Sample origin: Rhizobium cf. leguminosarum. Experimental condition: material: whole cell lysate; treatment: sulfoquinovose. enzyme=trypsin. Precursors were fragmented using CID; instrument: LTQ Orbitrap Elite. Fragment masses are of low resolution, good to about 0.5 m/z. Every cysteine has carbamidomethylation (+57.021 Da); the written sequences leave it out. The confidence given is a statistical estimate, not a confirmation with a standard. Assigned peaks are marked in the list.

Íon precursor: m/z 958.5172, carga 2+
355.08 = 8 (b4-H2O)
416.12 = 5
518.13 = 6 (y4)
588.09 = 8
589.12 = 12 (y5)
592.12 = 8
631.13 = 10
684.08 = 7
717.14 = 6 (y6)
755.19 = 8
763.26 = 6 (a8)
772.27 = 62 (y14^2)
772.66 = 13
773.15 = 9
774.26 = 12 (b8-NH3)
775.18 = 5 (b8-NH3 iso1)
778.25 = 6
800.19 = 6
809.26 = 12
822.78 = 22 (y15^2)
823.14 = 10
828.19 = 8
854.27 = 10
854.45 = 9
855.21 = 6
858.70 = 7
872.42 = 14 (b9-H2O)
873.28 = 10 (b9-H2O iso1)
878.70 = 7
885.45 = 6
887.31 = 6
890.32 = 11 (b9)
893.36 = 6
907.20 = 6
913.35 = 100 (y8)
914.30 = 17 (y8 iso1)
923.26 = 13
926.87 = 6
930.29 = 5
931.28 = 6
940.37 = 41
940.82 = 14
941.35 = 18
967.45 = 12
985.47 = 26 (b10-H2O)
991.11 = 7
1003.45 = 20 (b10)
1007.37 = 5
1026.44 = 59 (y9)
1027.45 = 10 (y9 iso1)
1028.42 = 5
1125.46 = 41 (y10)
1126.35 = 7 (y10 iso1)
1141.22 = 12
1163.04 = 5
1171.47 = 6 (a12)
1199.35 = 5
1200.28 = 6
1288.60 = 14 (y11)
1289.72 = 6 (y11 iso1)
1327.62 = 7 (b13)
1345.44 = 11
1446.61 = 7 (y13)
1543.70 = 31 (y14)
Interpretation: GLTTPTGYVLPVQAWNAK
Assignment confidence: 99%
Mods: none | Formula: C89H138N22O25 | Precursor mass error: -0.3 ppm | Matched intensity: 60% | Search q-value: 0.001 | Order not shown by the fragments: G1-T3, T6-G7, P11-V12, W15-K18